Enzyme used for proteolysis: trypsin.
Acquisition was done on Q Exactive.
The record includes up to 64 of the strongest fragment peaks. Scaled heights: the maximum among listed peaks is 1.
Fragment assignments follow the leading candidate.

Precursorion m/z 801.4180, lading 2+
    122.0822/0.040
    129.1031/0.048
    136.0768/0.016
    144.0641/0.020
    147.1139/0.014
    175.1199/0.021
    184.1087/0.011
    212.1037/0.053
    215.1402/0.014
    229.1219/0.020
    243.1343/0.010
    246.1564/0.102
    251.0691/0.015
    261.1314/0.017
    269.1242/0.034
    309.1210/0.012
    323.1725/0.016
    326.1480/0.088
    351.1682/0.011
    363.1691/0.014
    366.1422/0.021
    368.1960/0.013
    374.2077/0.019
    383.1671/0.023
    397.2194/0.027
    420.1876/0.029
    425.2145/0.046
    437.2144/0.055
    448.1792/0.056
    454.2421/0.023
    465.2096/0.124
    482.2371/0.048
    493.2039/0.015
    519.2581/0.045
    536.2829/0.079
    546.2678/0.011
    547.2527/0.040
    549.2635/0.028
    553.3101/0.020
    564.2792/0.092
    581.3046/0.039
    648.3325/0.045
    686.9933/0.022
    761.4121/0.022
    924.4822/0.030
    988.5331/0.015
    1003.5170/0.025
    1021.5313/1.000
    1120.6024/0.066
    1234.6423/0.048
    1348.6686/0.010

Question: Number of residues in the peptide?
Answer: 15 residues.

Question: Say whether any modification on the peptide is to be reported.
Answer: Nope.

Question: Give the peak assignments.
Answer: y1 +R (175.12), y2 +A (246.16), y5 +TSD (549.26), y6 +V (648.33), y7 +I (761.41), y8 +Y (924.48), y9 +P (1021.53), y10 +V (1120.60), y11 +N (1234.64), b4 (368.20), b5 +N (482.24), b6 +V (581.30), y9-H2O (1003.52), b4-NH3 (351.17), b5-NH3 (465.21), b6-NH3 (564.28), a2 (129.10), a5 (454.24), a6 (553.31), int. PN-CO (184.11), int. PN (212.10), int. GPN (269.12), int. PNN (326.15), int. PYI (374.21), int. GPNN (383.17), int. PNNV (425.21), imm(Y) (136.08)

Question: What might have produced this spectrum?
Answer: VGPNNVPYIVTSDAR (prob. 99%)

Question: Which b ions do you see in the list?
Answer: b4, b5 and b6.

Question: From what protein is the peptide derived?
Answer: 40S ribosomal protein S4 (GSPATT00037070001, A0CBX0), residues 156 to 170.